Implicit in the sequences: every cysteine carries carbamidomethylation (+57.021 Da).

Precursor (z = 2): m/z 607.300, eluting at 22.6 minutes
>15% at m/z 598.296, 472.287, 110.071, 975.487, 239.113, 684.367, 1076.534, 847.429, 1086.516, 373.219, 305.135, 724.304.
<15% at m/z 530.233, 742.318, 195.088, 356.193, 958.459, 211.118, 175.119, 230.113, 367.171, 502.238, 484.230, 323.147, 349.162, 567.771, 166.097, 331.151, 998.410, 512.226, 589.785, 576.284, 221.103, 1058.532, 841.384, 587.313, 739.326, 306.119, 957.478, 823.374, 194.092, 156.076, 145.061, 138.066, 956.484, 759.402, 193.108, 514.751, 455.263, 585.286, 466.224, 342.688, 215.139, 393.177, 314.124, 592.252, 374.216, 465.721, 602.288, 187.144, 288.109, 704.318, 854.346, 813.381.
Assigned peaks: y1 +R (175.119), y3 +PT (373.219), y4 +V (472.287), y5 +D (587.313), y6 +P (684.367), y6 2+ (342.688), y7 +Y (847.429), y8 +Q (975.487), y9 +T (1076.534), b2 +HT (239.113), b3 +Q (367.171), b4 +Y (530.233), b6 +PD (742.318), b7 +V (841.384), y3-NH3 (356.193), y4-NH3 (455.263), y8-H2O (957.478), y8-NH3 (958.459), y9-H2O (1058.532), b2-H2O (221.103), b3-H2O (349.162), b4-H2O (512.226), b6-H2O (724.304), b7-H2O (823.374), a2 (211.118), a4 (502.238), precursor-H2O 2+ (598.296), internal TQ (230.113), internal TQY (393.177), immonium H (110.071)
Best hit: HTQYPDVPTR (99%)
PTMs: none; Molecular formula: C53H80N16O17; Calculated mass: 1212.5887 Da; Backbone bonds with an ion: 8 of 9; Order taken from the database: P8-T9

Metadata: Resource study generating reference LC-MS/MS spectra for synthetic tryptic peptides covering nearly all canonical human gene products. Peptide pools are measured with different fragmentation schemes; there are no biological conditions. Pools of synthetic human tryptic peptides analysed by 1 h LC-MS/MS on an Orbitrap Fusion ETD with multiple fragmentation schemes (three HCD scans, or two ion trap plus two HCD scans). Sample details: run type: standard. Method used for fragmentation: HCD. Material: synthetic peptides.